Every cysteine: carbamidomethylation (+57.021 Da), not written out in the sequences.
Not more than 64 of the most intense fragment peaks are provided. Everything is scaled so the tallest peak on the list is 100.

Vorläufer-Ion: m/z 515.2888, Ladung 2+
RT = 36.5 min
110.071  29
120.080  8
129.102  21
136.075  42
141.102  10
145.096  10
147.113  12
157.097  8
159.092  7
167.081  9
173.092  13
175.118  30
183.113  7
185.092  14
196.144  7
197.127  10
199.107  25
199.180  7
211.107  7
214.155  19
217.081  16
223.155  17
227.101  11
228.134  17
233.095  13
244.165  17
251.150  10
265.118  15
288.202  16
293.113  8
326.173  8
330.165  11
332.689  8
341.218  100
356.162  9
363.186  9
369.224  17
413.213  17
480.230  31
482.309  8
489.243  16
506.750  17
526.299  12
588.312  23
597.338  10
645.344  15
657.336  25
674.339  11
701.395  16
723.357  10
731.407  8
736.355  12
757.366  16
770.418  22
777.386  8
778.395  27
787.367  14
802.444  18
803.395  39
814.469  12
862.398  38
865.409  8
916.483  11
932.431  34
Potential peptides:
- LNANYIPPK (prob. 0.99)
Chemical formula: C48H76N12O13
Calculated mass: 1028.5655 Da
Precursor error: -2.4 ppm
Matched intensity: 25%
Species: Homo sapiens
Observed mass: 1028.563 Da
Ion assignments: y1-H2O+ 129.102 | immonium Y 136.075 | y1+ 147.113 | b2-NH3+ 211.107 | b2+ 228.134 | y2+ 244.165 | y3+ 341.218 | b4+ 413.213 | y6+ 731.407 | y7+ 802.444 | y8+ 916.483

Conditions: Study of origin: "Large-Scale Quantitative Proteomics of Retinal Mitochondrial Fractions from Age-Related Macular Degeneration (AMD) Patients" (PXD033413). The biological material was derived from Homo sapiens. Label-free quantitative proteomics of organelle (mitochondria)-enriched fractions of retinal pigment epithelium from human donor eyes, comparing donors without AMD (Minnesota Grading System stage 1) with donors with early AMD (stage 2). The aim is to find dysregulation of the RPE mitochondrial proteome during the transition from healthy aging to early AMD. Sample details: material: retinal pigment epithelium, organelle-enriched fraction; clinical group: no AMD (Minnesota Grading System stage 1). Digestion of the proteins employed trypsin. Source instrument: Orbitrap Fusion Lumos.